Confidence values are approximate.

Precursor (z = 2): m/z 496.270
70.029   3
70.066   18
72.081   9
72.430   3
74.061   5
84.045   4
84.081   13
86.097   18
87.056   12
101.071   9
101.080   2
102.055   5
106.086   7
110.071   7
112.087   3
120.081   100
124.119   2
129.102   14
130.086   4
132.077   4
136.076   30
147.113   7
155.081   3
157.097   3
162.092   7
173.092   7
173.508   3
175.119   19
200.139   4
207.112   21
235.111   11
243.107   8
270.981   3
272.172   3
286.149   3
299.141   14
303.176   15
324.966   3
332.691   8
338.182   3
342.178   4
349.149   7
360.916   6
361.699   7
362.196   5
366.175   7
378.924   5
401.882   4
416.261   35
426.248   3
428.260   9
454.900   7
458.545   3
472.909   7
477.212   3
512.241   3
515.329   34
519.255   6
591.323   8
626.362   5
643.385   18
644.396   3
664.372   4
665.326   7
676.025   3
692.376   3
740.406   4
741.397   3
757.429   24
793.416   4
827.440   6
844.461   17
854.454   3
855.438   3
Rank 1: FSNQVIQR
Match confidence: 99%
Protein match: Spore cortex-lytic enzyme (BATR1942_09345, A0ABM5LYN7)
Protein positions: 30-37
Species: Bacillus atrophaeus
Specificity: one end was not made by the enzyme
Order not shown by the fragments: none
Fragment matches: immonium V = 72.08 | immonium Q-NH3 = 84.05 | immonium L/I = 86.10 | immonium N = 87.06 | immonium Q = 101.07 | immonium R-NH3 = 112.09 | immonium F = 120.08 | y1 = 175.12 | a2 = 207.11 | b2 = 235.11 | internal-NQ = 243.11 | y2-NH3 = 286.15 | y2 = 303.18 | internal-NQV = 342.18 | b3 = 349.15 | y3 = 416.26 | b4 = 477.21 | y4 = 515.33 | y5-NH3 = 626.36 | y5 = 643.39 | y6-NH3 = 740.41 | y6 = 757.43 | y7-NH3 = 827.44 | y7 = 844.46

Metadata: Species: Bacillus atrophaeus ATCC 9372. Experimental condition: strain: ATCC 9372; material: spores; extract: SDS-PAGE single band, trypsin digest. The protease here was trypsin. Which instrument? Q Exactive HF.